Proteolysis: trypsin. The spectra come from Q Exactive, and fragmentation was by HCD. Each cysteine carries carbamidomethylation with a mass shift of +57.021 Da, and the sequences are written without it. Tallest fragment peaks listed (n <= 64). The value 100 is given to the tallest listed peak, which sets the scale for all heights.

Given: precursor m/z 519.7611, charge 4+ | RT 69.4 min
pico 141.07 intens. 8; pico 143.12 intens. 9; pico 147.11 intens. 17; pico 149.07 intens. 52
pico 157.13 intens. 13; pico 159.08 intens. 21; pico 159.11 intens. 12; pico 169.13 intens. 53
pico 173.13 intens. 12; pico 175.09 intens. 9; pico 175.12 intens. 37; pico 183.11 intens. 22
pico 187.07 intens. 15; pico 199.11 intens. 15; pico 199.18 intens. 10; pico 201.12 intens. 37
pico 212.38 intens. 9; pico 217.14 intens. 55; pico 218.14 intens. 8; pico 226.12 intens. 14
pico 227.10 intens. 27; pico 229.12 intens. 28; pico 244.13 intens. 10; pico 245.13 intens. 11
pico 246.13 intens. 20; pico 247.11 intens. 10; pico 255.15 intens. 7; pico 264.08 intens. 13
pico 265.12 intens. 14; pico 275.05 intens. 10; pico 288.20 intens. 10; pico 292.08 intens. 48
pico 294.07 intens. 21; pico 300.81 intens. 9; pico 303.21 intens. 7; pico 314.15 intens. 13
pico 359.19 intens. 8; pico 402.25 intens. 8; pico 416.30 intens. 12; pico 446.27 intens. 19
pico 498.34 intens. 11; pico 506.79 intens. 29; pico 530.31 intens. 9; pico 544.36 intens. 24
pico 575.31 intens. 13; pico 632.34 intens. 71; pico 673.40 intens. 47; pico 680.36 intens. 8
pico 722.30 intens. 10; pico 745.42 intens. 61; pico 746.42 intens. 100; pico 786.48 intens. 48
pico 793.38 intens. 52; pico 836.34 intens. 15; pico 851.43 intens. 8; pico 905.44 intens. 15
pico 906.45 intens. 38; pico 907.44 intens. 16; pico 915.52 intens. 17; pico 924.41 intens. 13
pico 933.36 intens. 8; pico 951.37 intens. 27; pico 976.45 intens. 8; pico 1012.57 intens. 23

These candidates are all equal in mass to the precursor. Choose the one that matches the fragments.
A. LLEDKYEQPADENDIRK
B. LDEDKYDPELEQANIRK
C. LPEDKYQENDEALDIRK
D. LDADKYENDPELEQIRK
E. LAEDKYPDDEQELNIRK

Choose D, LDADKYENDPELEQIRK. Ion matches (b and y): 3 for A, 5 for B, 3 for C, 10 for D and 3 for E.

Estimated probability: 99%
Explained peaks:
y1	147.11
a2	201.12
b2	229.12
y2	303.21
y3	416.30
y8(2+)	506.79
y4	544.36
y5	673.40
y6	786.48
y7	915.52
y8	1012.57